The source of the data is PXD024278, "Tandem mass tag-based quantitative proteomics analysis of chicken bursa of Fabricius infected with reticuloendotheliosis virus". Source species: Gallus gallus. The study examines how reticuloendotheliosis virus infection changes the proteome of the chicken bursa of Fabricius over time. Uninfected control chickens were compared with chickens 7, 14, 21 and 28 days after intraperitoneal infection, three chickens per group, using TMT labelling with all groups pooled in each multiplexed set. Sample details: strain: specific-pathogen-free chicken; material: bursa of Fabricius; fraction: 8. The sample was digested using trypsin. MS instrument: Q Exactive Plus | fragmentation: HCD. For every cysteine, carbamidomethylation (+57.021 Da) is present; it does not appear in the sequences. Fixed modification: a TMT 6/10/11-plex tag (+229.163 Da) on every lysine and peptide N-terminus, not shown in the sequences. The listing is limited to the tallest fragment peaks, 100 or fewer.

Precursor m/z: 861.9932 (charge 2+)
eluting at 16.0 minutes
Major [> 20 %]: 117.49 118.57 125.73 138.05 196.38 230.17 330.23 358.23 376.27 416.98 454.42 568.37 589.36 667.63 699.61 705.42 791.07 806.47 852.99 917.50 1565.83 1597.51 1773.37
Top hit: GAPLHTPVTEDK, probability 0.90
Modifications: only the fixed ones
Monoisotopic mass: 1721.9718 Da
Precursor error: +0.0 ppm
Explained intensity: 54%
Bond coverage: 5 of 11
Order taken from the database: G1-A2, P3-L4, P7-D11
Matched peaks:
m/z 376.27: y1+ +K
m/z 917.50: y6+
m/z 358.23: b2+ +GA
m/z 568.37: b4+ +PL
m/z 705.42: b5+ +H
m/z 806.47: b6+ +T
m/z 330.23: a2+
m/z 852.99: prec-H2O++
m/z 230.17: tag ion